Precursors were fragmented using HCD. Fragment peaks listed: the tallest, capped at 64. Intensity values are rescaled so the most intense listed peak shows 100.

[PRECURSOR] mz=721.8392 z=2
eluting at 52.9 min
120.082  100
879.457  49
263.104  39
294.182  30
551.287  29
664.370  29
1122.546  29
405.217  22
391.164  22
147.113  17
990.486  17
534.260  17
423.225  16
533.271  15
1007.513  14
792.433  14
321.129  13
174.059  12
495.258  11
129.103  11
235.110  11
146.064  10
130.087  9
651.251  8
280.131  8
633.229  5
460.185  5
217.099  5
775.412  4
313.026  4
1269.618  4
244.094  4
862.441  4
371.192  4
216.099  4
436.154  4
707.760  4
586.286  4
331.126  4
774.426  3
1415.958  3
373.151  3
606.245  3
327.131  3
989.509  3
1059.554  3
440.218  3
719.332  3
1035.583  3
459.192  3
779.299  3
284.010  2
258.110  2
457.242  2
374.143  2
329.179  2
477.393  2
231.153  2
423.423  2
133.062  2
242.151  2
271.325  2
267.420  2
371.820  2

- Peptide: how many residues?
  It contains 11 residues.

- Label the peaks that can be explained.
  147.11: y1, 294.18: y2, 423.23: y3, 551.29: y4, 664.37: y5, 792.43: y6, 879.46: y7, 1007.51: y8, 1122.55: y9, 1269.62: y10, 174.06: b1, 321.13: b2, 436.15: b3, 651.25: b5, 779.30: b6, 129.10: y1-H2O, 130.09: y1-NH3, 405.22: y3-H2O, 533.27: y4-H2O, 534.26: y4-NH3, 774.43: y6-H2O, 775.41: y6-NH3, 862.44: y7-NH3, 989.51: y8-H2O, 990.49: y8-NH3, 495.26: y8-H2O²⁺, 633.23: b5-H2O, 146.06: a1, 216.10: internal QS, 235.11: internal FD-CO, 242.15: internal QI, 244.09: internal DQ, 258.11: internal QE, 263.10: internal FD, 331.13: internal DQS, 371.19: internal IQE, 391.16: internal FDQ, 457.24: internal QSQI, 120.08: imm F

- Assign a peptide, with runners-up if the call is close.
  [+42.0106]-MFDQSQIQEFK
P(correct): 99%
Other contenders: none close

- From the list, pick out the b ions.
  b1, b2, b3, b5 and b6.

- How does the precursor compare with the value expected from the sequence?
  By calculation the m/z is 721.8347, which means an error of +6.3 ppm.